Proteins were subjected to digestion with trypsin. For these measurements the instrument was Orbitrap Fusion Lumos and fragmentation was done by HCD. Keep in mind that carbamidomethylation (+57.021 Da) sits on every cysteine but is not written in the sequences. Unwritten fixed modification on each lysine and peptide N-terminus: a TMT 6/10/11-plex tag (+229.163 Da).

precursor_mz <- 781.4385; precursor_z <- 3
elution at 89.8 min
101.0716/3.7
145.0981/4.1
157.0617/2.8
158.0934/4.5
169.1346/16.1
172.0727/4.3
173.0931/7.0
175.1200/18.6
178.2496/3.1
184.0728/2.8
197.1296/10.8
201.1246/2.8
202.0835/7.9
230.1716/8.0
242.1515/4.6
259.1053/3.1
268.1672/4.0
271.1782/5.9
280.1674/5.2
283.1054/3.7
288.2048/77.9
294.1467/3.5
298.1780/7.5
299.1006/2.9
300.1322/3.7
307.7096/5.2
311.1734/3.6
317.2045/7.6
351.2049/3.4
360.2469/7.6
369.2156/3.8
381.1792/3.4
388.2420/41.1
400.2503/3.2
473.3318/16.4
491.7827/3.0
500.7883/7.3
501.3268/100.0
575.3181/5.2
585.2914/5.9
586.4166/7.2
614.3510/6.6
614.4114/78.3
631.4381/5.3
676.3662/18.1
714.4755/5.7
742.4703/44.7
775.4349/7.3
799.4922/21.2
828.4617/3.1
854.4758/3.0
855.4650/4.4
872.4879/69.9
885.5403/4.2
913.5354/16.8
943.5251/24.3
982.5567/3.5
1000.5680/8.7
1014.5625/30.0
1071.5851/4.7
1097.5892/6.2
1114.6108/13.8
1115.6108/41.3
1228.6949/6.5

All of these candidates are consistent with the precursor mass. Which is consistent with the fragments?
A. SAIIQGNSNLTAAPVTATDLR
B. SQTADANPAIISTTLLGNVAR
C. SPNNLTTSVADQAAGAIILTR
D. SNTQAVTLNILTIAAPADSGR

SAIIQGNSNLTAAPVTATDLR, candidate A. Matched ions (b and y): 19 for A, 3 for B, 3 for C and 3 for D.

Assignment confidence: 99%
Fragment ions: Q immonium (101.0716); internal TA-CO (145.0981); y1-NH3 (158.0934); internal PV-CO (169.1346); internal GN (172.0727); internal TA (173.0931); y1 (175.1200); internal NS-H2O (184.0728); internal PV (197.1296); internal VT (201.1246); internal NS (202.0835); tag ion (230.1716); internal IQ (242.1515); internal GNS (259.1053); internal APV (268.1672); y2-NH3 (271.1782); internal PVT-H2O (280.1674); y2 (288.2048); internal PVT (298.1780); internal QGN (300.1322); b1 (317.2045); a2 (360.2469); internal APVT (369.2156); b2 (388.2420); a3 (473.3318); b3 (501.3268); y5 (575.3181); internal PVTATD (585.2914); a4 (586.4166); b4 (614.4114); y6 (676.3662); a5 (714.4755); b5 (742.4703); y7 (775.4349); b6 (799.4922); y8-H2O (854.4758); y8-NH3 (855.4650); y8 (872.4879); a7 (885.5403); b7 (913.5354); y9 (943.5251); b8-H2O (982.5567); b8 (1000.5680); y10 (1014.5625); b9-NH3 (1097.5892); b9 (1114.6108); y11 (1115.6108); y12 (1228.6949)